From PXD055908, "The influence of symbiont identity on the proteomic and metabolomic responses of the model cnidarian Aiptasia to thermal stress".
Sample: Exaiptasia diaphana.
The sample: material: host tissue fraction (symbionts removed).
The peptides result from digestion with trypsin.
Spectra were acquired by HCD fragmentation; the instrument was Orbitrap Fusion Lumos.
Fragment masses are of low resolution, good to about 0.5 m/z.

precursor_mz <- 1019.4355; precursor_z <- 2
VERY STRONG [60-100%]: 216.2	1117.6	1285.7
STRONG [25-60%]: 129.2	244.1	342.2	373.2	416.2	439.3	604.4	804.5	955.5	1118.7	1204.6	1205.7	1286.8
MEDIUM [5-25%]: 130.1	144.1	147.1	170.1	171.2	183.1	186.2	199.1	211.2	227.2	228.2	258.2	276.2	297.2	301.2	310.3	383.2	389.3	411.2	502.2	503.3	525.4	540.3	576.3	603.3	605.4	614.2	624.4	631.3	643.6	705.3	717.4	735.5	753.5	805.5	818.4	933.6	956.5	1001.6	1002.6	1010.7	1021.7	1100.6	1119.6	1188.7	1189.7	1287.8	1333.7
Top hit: [+57.0215]-WGDC[+57.0215]EESPSESITNLEK
Match probability: 75%
Alternatives: WGDC[+57.0215]E[+57.0215]ESPSESITNLEK 10%
The doubt is over which residue is modified.
Ion assignments (best match):
- y1-H2O, 129.2
- y1, 147.1
- a1, 216.2
- b1, 244.1
- y2-H2O, 258.2
- y2, 276.2
- b2, 301.2
- y3, 389.3
- b3, 416.2
- y4, 503.3
- b4, 576.3
- y5, 604.4
- y5+i, 605.4
- b5, 705.3
- y6, 717.4
- y7, 804.5
- y7+i, 805.5
- y8, 933.6
- p-H2O^2, 1010.7
- y10-NH3, 1100.6
- y10, 1117.6
- y10+i, 1118.7
- y11, 1204.6
- y11+i, 1205.7
- y12, 1333.7